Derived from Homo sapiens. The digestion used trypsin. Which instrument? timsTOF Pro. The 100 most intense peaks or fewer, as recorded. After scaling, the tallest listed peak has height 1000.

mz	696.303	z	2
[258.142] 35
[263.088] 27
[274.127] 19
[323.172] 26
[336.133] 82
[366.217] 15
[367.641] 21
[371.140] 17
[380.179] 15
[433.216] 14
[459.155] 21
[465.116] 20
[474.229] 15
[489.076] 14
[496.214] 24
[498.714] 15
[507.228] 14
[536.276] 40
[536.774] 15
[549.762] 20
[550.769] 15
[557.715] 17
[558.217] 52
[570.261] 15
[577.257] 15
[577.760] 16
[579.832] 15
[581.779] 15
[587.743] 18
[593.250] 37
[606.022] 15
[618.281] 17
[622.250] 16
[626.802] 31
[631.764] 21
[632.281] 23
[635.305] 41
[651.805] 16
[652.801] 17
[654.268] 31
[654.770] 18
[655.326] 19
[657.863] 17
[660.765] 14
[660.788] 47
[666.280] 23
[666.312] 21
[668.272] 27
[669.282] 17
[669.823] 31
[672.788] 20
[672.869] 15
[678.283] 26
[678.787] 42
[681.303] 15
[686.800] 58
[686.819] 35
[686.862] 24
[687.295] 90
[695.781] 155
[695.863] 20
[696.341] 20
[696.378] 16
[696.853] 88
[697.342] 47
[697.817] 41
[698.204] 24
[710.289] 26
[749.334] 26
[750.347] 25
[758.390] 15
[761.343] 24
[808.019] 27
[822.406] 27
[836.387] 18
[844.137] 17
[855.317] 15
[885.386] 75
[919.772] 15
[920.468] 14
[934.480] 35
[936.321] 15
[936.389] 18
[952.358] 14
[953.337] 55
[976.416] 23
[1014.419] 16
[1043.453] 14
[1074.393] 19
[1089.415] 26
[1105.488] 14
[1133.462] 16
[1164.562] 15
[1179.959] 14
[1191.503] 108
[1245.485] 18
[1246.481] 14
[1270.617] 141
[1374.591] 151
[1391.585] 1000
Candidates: {"EASYYRDEC[+71.0371]GK": "very likely, 90%"}
Chemical formula: C58H86N16O22S; Intensity explained: 35%; Bond coverage: 5 of 10; From protein: ERC protein 2 (ERC2, O15083); Order not fixed by the main ion series: E1-A2, S3-R6, C9-G10
Ions assigned: y4 507.228 | y5 622.250 | y9 1191.503 | b7 885.386 | b8 1014.419 | b10 1245.485 | y9-17^2 587.743 | b8-18^2 498.714 | parent-18^2 687.295 | parent 1391.585 | b10 isotope 1246.481